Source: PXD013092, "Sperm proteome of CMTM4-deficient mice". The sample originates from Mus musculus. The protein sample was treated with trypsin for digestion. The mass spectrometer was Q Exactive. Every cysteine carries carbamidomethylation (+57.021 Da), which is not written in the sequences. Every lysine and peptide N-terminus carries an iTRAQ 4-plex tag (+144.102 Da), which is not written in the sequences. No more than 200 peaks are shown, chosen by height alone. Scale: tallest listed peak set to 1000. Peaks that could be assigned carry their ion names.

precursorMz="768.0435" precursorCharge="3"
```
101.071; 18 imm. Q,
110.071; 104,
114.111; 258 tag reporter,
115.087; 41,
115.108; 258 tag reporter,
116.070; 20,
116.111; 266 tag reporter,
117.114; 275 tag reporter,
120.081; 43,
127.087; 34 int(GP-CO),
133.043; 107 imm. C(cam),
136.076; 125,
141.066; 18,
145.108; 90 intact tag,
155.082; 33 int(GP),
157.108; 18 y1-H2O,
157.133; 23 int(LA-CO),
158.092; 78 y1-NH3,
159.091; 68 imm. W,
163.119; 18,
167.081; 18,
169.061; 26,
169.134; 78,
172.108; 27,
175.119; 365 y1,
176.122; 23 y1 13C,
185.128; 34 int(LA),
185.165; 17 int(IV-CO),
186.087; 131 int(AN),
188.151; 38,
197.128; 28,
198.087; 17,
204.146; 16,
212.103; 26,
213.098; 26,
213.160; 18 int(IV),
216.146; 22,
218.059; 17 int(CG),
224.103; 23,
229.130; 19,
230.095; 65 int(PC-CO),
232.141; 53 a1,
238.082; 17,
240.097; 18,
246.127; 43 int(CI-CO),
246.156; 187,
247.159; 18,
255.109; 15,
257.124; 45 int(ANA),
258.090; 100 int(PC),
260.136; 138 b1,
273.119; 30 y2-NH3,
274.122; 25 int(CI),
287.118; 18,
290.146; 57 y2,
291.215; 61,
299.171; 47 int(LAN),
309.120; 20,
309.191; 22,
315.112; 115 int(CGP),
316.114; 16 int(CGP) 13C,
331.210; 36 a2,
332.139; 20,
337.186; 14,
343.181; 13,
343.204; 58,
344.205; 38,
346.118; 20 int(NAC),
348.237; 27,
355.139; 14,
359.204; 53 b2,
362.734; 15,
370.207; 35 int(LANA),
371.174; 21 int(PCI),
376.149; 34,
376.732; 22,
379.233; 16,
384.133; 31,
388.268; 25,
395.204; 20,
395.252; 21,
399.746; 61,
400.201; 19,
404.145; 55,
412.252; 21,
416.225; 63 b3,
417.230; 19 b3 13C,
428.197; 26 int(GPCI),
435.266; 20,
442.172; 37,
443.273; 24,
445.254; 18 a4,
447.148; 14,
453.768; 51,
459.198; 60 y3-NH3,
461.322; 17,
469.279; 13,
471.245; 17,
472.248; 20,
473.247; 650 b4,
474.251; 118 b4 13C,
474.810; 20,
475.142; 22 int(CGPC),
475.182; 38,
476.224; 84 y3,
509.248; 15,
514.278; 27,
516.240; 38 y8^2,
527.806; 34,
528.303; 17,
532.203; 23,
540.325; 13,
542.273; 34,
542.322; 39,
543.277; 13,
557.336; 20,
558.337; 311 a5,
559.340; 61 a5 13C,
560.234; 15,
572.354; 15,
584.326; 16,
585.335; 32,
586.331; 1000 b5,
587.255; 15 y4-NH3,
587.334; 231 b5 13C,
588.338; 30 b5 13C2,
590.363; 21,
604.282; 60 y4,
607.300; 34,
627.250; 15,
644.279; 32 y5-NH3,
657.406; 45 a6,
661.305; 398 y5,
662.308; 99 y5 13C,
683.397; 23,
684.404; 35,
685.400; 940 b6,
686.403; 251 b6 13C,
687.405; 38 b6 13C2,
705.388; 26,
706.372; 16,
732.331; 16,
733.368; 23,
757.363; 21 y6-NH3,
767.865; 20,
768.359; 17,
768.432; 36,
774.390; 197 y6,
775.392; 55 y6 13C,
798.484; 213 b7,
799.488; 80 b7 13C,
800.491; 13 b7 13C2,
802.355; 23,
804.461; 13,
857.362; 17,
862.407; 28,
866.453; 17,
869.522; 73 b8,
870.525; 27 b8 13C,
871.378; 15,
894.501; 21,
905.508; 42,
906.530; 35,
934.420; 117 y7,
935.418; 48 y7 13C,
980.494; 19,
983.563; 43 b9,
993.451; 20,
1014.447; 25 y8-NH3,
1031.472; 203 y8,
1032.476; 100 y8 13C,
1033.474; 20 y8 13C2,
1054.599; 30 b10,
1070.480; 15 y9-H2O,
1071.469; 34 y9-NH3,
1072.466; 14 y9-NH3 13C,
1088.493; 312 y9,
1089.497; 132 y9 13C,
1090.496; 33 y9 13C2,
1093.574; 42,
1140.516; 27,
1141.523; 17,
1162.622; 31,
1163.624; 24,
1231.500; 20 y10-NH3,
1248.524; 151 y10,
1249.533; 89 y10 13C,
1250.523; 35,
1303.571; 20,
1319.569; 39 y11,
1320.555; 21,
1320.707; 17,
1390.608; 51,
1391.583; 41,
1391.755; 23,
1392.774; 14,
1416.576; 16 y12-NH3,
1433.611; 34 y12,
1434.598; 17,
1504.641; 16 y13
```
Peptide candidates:
- DVGGIVLANACGPCIGQWDR (confidence 99%)
PTMs: only the fixed ones; Chemical formula: C95[13C]3H156N29[15N]O30S2; Precursor error: -1.3 ppm; Share of listed intensity explained: 76%; Backbone bonds with an ion: 19 of 19; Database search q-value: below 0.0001; Protein match: Aconitate hydratase, mitochondrial (Aco2, Q99KI0); Measured neutral mass: 2301.109 Da